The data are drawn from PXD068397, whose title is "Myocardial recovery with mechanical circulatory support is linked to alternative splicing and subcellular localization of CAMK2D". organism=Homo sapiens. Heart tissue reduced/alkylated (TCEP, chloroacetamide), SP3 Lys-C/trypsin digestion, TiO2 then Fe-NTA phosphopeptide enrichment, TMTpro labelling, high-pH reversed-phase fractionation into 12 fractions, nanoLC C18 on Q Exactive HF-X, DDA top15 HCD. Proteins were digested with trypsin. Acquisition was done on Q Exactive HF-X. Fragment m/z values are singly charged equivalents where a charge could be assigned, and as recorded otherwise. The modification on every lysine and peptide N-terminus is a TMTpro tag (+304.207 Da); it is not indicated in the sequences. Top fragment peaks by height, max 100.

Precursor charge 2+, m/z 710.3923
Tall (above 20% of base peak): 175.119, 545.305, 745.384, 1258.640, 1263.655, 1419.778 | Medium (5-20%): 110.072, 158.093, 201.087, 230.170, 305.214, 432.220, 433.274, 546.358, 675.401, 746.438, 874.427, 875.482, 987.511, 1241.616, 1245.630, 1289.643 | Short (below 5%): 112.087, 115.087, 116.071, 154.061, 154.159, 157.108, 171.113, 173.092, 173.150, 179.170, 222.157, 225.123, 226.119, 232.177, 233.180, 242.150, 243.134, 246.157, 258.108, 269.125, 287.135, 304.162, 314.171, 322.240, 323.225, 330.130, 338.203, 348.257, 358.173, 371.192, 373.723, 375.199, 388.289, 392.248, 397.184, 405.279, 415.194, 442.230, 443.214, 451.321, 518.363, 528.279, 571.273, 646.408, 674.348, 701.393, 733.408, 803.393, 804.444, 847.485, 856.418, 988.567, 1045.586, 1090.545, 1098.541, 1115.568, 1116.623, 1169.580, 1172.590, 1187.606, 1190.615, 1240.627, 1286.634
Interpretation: QLEAELGAER
Match confidence: very strong
Molecular formula: C54[13C]7H103N15[15N]2O21; Theoretical neutral mass: 1418.7690 Da; Precursor error: +0.7 ppm; Bonds covered: 9 of 9; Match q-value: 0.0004; Neutral mass: 1418.770 Da; Stretches of unproven order: none
Fragment assignments: y1 at 175.119, y2 at 304.162, y3 at 375.199, y4 at 432.220, y5 at 545.305, y6 at 674.348, y7 at 745.384, y8 at 874.427, y9 at 987.511, b1 at 433.274, b2 at 546.358, b3 at 675.401, b4 at 746.438, b5 at 875.482, b6 at 988.567, b7 at 1045.586, b8 at 1116.623, y1-H2O at 157.108, y1-NH3 at 158.093, y2-NH3 at 287.135, y3-NH3 at 358.173, y4-NH3 at 415.194, y5-NH3 at 528.279, y8-H2O at 856.418, a1 at 405.279, a2 at 518.363, a5 at 847.485, parent-H2O 2+ at 701.393, parent at 1419.778, int(LGA) at 242.150, int(GAE) at 258.108, int(LEA) at 314.171, int(EAE) at 330.130, int(AELG) at 371.192, int(LEAE) at 443.214, imm. R-NH3 at 112.087, cleaved tag at 305.214